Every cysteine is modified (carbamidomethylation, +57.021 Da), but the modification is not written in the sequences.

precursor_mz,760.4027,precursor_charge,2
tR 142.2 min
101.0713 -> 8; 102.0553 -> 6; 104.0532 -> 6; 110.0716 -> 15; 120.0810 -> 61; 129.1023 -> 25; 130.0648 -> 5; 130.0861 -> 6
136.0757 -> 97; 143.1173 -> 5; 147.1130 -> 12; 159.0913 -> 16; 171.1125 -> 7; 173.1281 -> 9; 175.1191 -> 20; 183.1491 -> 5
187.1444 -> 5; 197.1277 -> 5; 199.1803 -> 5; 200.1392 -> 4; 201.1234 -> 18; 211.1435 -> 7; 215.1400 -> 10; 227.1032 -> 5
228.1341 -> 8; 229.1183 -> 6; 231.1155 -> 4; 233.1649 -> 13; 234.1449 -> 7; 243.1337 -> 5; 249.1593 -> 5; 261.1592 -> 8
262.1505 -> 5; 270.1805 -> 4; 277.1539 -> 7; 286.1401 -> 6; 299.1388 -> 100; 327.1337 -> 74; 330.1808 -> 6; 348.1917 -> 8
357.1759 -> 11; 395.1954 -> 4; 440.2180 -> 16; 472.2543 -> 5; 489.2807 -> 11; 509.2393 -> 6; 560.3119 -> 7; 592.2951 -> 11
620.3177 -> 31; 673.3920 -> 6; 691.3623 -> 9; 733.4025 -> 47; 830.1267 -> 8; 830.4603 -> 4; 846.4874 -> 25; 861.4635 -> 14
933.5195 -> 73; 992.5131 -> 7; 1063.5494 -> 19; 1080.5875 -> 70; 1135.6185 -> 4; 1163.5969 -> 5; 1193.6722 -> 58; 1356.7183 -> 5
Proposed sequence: YYLFSLIMNLSR
Est. probability: 99%
PTMs: none | Molecular formula: C72H110N16O18S | Error: +0.2 ppm | Backbone bonds with an ion: 9 of 11 | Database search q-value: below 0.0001 | Measured neutral mass: 1518.791 Da | Residues the ladder does not order: N9-L10
Fragment assignments:
101.0713 -> 8 = ?; 102.0553 -> 6 = ?; 104.0532 -> 6 = M immonium; 110.0716 -> 15 = ?; 120.0810 -> 61 = F immonium; 129.1023 -> 25 = ?; 130.0648 -> 5 = ?; 130.0861 -> 6 = ?
136.0757 -> 97 = Y immonium; 143.1173 -> 5 = ?; 147.1130 -> 12 = ?; 159.0913 -> 16 = ?; 171.1125 -> 7 = ?; 173.1281 -> 9 = internal SL-CO; 175.1191 -> 20 = y1; 183.1491 -> 5 = ?
187.1444 -> 5 = ?; 197.1277 -> 5 = ?; 199.1803 -> 5 = ?; 200.1392 -> 4 = internal NL-CO; 201.1234 -> 18 = internal SL; 211.1435 -> 7 = ?; 215.1400 -> 10 = ?; 227.1032 -> 5 = ?
228.1341 -> 8 = internal NL; 229.1183 -> 6 = ?; 231.1155 -> 4 = ?; 233.1649 -> 13 = internal LF-CO; 234.1449 -> 7 = ?; 243.1337 -> 5 = ?; 249.1593 -> 5 = internal YL-CO; 261.1592 -> 8 = internal LF
262.1505 -> 5 = y2; 270.1805 -> 4 = ?; 277.1539 -> 7 = internal YL; 286.1401 -> 6 = ?; 299.1388 -> 100 = a2; 327.1337 -> 74 = b2; 330.1808 -> 6 = internal LFS-H2O; 348.1917 -> 8 = internal LFS
357.1759 -> 11 = ?; 395.1954 -> 4 = ?; 440.2180 -> 16 = b3; 472.2543 -> 5 = y4-NH3; 489.2807 -> 11 = y4; 509.2393 -> 6 = ?; 560.3119 -> 7 = ?; 592.2951 -> 11 = ?
620.3177 -> 31 = y5; 673.3920 -> 6 = ?; 691.3623 -> 9 = ?; 733.4025 -> 47 = y6; 830.1267 -> 8 = ?; 830.4603 -> 4 = ?; 846.4874 -> 25 = y7; 861.4635 -> 14 = ?
933.5195 -> 73 = y8; 992.5131 -> 7 = ?; 1063.5494 -> 19 = ?; 1080.5875 -> 70 = y9; 1135.6185 -> 4 = ?; 1163.5969 -> 5 = ?; 1193.6722 -> 58 = y10; 1356.7183 -> 5 = ?

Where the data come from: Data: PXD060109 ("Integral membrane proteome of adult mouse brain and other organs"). organism=Mus musculus. Protease for the digest: trypsin.